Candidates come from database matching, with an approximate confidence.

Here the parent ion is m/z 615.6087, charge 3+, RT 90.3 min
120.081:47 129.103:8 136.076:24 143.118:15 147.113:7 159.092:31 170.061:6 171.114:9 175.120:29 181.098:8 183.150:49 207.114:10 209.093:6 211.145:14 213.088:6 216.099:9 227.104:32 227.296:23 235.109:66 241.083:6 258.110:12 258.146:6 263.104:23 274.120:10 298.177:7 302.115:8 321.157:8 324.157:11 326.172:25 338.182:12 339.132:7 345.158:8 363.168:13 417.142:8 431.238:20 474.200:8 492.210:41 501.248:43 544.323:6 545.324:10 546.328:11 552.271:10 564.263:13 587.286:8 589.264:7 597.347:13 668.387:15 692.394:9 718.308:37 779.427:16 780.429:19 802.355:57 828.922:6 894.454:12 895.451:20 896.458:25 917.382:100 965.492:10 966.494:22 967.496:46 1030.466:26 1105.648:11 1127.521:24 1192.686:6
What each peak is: {"175.120": "y1 +R", "338.182": "y2 +Y", "501.248": "y3 +Y", "802.355": "y5 +WD", "917.382": "y6 +D", "1030.466": "y7 +I", "1127.521": "y8 +P", "564.263": "y8++", "235.109": "b2 +FS", "363.168": "b3 +Q", "492.210": "b4 +E", "589.264": "b5 +P", "718.308": "b6 +E", "321.157": "y2-NH3", "345.158": "b3-H2O", "474.200": "b4-H2O", "207.114": "a2", "183.150": "int. PI-CO", "209.093": "int. EP-H2O", "211.145": "int. PI", "216.099": "int. SQ", "227.104": "int. EP", "258.110": "int. QE", "274.120": "int. DW-CO", "302.115": "int. DW", "324.157": "int. PEP", "326.172": "int. PID", "417.142": "int. DWD", "552.271": "int. PEPID", "120.081": "imm(F)", "136.076": "imm(Y)", "159.092": "imm(W)"}
Peptide: FSQEPEPIDWDYYR
Estimated probability: 99%
Molecular formula: C86H113N19O27 | Precursor mass error: -0.6 ppm | Matched intensity: 66% | Bonds covered: 11 of 13 | Observed mass: 1843.804 Da | Residues whose order the peaks leave open: F1-S2, W10-D11

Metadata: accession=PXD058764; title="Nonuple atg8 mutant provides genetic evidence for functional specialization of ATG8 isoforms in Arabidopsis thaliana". Organism(s): Arabidopsis thaliana. Sample details: strain: Col-0; material: seedlings, 7-day-old; extract: streptavidin pull-down of biotinylated proteins, on-bead trypsin digest. Proteins were cut into peptides with trypsin. For these measurements the instrument was Orbitrap Exploris 480 and fragmentation was done by HCD.